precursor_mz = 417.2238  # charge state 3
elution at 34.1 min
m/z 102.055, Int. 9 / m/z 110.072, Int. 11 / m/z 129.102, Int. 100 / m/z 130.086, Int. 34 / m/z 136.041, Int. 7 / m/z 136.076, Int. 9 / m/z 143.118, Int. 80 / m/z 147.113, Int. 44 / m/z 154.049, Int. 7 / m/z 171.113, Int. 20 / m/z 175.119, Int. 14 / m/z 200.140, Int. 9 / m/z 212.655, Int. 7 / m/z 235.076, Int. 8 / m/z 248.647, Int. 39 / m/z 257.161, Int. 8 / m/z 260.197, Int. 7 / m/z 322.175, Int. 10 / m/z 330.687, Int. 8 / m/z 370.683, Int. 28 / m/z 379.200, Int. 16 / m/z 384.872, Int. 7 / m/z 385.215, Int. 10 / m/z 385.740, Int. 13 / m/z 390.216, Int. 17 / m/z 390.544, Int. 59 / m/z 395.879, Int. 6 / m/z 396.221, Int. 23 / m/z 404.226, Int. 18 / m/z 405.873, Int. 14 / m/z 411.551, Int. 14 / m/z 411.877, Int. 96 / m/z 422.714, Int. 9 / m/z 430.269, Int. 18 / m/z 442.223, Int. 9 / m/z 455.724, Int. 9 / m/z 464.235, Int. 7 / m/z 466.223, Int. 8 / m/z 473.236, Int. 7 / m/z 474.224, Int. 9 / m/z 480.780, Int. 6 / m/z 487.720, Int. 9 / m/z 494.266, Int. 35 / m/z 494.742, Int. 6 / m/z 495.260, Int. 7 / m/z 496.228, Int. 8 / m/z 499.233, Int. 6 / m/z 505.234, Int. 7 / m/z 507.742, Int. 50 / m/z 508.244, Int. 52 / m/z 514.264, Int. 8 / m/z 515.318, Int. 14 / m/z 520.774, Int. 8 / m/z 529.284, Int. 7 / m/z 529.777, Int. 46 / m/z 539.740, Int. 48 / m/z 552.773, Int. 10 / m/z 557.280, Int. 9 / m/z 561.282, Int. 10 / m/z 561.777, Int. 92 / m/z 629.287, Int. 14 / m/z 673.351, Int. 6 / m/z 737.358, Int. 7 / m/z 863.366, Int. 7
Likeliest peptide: KLRDENSM[+15.9949]LK [99%]
PTMs: oxidation on M8
Share of listed intensity explained: 27%
Bond coverage: 5 of 9
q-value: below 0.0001
Residues whose order the peaks leave open: L2-D4, E5-N6, S7-M8
Matched peaks: 147.113 y1; 260.197 y2; 494.266 y4; 737.358 y6; 561.282 y9++; 257.161 b4++; 129.102 y1-H2O; 130.086 y1-NH3; 430.269 y4-CH4SO; 673.351 y6-CH4SO; 496.228 y8-NH3++; 529.284 y9-CH4SO++; 552.773 y9-NH3++; 248.647 b4-NH3++; 411.551 precursor-NH3+++; 102.055 immonium E

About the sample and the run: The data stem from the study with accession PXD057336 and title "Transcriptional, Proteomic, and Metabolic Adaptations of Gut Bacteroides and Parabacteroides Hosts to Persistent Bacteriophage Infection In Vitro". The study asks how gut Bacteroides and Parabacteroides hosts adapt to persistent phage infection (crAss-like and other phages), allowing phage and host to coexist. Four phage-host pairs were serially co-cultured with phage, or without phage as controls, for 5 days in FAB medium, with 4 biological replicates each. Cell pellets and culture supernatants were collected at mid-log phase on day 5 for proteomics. Proteins were proteolysed with trypsin. These are HCD spectra acquired on Orbitrap Exploris 480.